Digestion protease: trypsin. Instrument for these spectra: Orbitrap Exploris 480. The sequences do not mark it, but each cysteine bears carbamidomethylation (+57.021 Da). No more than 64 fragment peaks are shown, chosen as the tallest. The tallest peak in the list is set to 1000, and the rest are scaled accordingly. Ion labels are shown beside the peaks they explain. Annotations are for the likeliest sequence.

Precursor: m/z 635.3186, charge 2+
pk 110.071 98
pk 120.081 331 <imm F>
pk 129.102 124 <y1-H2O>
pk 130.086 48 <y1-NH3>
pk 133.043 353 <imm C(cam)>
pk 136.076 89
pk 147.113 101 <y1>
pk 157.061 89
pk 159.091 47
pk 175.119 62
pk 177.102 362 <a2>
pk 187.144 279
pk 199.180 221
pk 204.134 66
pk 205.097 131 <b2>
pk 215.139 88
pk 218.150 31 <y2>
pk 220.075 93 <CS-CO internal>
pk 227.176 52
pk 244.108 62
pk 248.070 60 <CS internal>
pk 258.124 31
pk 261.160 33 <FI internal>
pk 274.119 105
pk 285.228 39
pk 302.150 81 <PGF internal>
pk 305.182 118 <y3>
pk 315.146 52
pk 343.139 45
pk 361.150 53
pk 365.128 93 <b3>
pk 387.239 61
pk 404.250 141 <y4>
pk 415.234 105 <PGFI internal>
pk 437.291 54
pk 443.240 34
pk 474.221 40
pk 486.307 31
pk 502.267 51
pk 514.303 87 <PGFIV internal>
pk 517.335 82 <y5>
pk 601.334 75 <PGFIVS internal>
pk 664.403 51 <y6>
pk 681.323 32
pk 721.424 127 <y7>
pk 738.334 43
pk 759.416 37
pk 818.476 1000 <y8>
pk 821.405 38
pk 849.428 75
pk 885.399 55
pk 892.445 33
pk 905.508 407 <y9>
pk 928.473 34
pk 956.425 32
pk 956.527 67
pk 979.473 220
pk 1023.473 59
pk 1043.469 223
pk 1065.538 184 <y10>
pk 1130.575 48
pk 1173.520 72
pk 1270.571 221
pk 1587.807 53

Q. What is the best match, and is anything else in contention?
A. GFCSPGFIVSAK [very strong]

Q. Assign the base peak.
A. The annotation at m/z 818.476 is y8, which stands for the last 8 residues (PGFIVSAK), charge 1+.

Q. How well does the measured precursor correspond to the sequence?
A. Theoretical m/z 635.3184; mass error +0.2 ppm.